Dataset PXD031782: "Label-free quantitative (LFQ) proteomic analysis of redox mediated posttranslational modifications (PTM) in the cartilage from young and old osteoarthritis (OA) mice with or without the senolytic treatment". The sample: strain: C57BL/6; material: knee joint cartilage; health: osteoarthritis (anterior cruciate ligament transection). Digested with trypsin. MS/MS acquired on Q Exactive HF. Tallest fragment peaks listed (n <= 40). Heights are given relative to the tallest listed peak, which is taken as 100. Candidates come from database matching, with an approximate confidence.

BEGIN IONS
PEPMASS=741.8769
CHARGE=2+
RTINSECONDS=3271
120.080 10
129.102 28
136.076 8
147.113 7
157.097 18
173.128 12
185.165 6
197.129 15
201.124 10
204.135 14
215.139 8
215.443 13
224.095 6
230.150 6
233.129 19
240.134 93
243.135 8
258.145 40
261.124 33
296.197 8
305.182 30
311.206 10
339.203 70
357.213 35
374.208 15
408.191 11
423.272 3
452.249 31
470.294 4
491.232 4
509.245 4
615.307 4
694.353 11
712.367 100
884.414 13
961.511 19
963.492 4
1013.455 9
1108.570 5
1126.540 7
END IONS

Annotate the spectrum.
immonium F at 120.08, a_1+ at 129.10, immonium Y at 136.08, y_1+ at 147.11, b_1+ at 157.10, TV-CO internal at 173.13, TV internal at 201.12, y_2+ at 204.14, LE-CO internal at 215.14, a_2+ at 230.15, PY-CO internal at 233.13, b_2-H2O+ at 240.13, LE internal at 243.14, b_2+ at 258.15, PY internal at 261.12, y_3+ at 305.18, b_3-H2O+ at 339.20, b_3+ at 357.21, PYF internal at 408.19, y_4+ at 452.25, b_4+ at 470.29, y_5+ at 615.31, y_6-H2O+ at 694.35, y_6+ at 712.37, y_8+ at 884.41, y_9+ at 1013.46, y_10+ at 1126.54

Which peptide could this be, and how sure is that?
- [+43.0058]-LTVLEGDPYFTGK, 0.90

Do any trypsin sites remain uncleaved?
Zero.

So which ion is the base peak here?
m/z 712.367 corresponds to y_6+, i.e. the last 6 residues (PYFTGK), charge 1+.

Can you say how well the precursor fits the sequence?
Expected m/z 741.8774; deviation -0.6 ppm.

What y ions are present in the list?
y1, y2, y3, y4, y5, y6, y8, y9 and y10.